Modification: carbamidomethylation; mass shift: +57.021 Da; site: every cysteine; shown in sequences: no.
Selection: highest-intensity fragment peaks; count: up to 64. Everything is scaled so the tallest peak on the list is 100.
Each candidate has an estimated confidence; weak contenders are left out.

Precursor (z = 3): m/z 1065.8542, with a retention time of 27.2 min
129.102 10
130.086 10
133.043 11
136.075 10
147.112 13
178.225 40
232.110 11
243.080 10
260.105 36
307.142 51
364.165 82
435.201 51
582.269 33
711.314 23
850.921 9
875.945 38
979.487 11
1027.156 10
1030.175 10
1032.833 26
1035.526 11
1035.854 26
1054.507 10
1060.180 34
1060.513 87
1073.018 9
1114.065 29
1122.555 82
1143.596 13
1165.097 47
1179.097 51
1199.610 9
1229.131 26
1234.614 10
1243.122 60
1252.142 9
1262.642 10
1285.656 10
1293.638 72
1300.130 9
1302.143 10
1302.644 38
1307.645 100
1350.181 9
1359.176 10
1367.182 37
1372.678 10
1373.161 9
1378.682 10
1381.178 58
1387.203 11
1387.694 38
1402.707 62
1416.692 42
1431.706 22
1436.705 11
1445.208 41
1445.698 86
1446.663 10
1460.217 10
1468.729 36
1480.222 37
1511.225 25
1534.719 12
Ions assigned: 1307.645: b23^2 | 1060.513: precursor-NH3^3 M+1 | 1445.698: b26^2 M+1 | 364.165: y3 | 1122.555: b20^2 | 1293.638: y23-NH3^2 | 1243.122: b22^2 | 1381.178: b24^2 | 435.201: y4 | 1179.097: b21^2 | 307.142: y2 | 1416.692: b25^2 | 1445.208: b26^2 | 875.945: y16^2 | 260.105: b2 | 1468.729: y26^2 | 1060.180: precursor-NH3^3 | 582.269: y5 | 1032.833: y27^3 | 711.314: y6 | 147.112: y1 | 1143.596: y20^2 | 979.487: y26^3 | 232.110: a2 | 1387.203: y25^2 | 1436.705: b26-NH3^2 | 133.043: C(cam) immonium | 1378.682: y25-NH3^2 | 1372.678: b24-NH3^2 | 1302.143: y23^2 | 129.102: y1-H2O | 136.075: Y immonium | 130.086: y1-NH3 | 1460.217: y26-NH3^2 | 1234.614: b22-NH3^2 | 1350.181: y24-NH3^2 | 850.921: b14^2 | 1199.610: y21-NH3^2
Peptide: VCYGLGMEHLREVRAVTSANIQEFAGCK, very high, 99%
Modified residues: only the fixed ones
Monoisotopic mass: 3194.5423 Da
Mass error: -0.5 ppm
Explained intensity: 69%
Source protein: Receptor tyrosine-protein kinase erbB-2 (ERBB2, P04626)
Residues: 341-368
Order not fixed by the main ion series: G4-L5, G6-E8, H9-E12, V13-R14, A15-N20

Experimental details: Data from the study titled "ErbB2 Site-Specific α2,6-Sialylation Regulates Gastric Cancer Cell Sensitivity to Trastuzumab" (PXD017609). The material is from Homo sapiens. Experimental condition: material: ErbB2 immunoprecipitate, gel band. Cleavage enzyme: trypsin. Instrument: Orbitrap Fusion, HCD.